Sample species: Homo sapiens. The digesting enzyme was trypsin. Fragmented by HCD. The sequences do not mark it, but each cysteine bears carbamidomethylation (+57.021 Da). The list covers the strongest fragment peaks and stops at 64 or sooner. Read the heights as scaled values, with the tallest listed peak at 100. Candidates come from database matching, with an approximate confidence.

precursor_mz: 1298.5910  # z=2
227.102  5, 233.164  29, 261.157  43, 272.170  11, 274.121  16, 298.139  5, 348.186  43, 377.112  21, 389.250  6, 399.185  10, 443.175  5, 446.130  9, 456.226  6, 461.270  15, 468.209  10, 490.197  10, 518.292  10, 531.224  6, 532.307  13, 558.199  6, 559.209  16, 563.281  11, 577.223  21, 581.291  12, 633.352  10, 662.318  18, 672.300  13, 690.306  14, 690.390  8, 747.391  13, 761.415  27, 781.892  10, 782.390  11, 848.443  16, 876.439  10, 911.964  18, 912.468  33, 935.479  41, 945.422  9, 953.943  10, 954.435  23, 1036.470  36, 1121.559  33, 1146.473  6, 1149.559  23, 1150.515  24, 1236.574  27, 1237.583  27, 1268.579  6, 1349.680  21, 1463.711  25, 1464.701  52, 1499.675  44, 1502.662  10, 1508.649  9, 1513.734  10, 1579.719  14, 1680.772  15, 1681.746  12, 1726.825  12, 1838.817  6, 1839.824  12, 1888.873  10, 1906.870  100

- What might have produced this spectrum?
  LCTDSLPETDDSLLCDAGTAISGGK
Confidence: 99%

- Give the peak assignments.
  * 227.102 = internal-PE
* 261.157 = y3
* 274.121 = b2
* 348.186 = y4
* 377.112 = internal-CTD
* 443.175 = internal-PETD
* 461.270 = y5
* 490.197 = b4
* 532.307 = y6
* 558.199 = internal-PETDD
* 559.209 = b5-H2O
* 577.223 = b5
* 633.352 = y7
* 662.318 = a6
* 672.300 = b6-H2O
* 690.306 = b6
* 690.390 = y8
* 761.415 = y9
* 876.439 = y10
* 945.422 = y19-NH3^2+
* 953.943 = y19^2+
* 1036.470 = y11
* 1149.559 = y12
* 1349.680 = y14
* 1464.701 = y15
* 1579.719 = y16
* 1680.772 = y17
* 1888.873 = y19-H2O
* 1906.870 = y19

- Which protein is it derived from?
  Histone-lysine N-methyltransferase 2D (KMT2D, O14686), residues 1259 to 1283.